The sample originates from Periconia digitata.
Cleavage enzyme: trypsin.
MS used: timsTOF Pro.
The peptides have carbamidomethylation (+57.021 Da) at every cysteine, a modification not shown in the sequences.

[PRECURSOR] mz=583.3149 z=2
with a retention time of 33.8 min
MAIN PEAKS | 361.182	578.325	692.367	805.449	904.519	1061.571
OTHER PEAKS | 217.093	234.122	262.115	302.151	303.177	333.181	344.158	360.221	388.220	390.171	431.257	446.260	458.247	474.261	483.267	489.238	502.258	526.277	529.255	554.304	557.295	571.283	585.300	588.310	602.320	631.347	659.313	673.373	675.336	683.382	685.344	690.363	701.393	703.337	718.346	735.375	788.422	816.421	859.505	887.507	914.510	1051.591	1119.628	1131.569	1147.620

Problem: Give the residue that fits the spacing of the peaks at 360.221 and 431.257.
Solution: A difference of 71.036 is observed; it matches alanine (A), residue mass 71.037.

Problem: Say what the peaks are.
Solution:
a2: 234.122
b2: 262.115
b3-NH3: 344.158
y4: 360.221
b3: 361.182
NFAG internal: 390.171
y5: 431.257
b5-NH3: 571.283
y6: 578.325
b5: 588.310
y7-NH3: 675.336
y7: 692.367
b6-NH3: 718.346
b6: 735.375
y8-NH3: 788.422
y8: 805.449
y9: 904.519
y10: 1051.591

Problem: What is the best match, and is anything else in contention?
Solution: NFVLNFAGVGK [high]

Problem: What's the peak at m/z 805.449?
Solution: What appears at m/z 805.449 is y8, namely the last 8 residues (LNFAGVGK), charge 1+.

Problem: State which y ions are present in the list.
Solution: y4, y5, y6, y7, y8, y9 and y10.